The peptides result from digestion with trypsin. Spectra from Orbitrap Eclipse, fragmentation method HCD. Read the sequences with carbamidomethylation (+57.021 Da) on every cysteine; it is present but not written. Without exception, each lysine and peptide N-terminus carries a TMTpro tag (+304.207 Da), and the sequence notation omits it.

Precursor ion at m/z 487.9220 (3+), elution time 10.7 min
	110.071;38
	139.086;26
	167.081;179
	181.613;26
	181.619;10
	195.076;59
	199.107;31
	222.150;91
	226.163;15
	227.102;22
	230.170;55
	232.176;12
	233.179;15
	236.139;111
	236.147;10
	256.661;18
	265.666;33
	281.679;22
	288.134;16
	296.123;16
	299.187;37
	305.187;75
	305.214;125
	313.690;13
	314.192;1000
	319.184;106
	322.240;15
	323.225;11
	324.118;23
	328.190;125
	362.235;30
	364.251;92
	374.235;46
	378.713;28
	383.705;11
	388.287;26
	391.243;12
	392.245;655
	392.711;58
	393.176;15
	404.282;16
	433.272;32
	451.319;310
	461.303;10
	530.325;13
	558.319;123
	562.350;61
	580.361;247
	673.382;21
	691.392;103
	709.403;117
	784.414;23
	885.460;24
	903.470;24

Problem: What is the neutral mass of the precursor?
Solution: 1460.744 Da, i.e. (m/z − 1.00728) × 3.

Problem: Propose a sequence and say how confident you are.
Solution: SPS[+79.9663]PEEK, 0.95

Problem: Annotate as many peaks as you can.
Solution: y1 = 451.319; y1++ = 226.163; y2 = 580.361; y3 = 709.403; b1 = 392.245; y2-H2O = 562.350; y2-H2O++ = 281.679; y3-H2O = 691.392; b3-H3PO4 = 558.319; b5-H3PO4 = 784.414; a1 = 364.251; a2 = 461.303; int PE-CO = 199.107; int PE = 227.102; tag ion = 305.214

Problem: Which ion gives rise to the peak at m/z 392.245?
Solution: You are looking at b1 at m/z 392.245, which corresponds to the first residue (S), charge 1+.

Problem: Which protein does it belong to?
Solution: Sodium channel protein type 4 subunit alpha (SCN4A, P35499), residues 1789 to 1795; the same sequence is also encoded elsewhere (other genes: 1).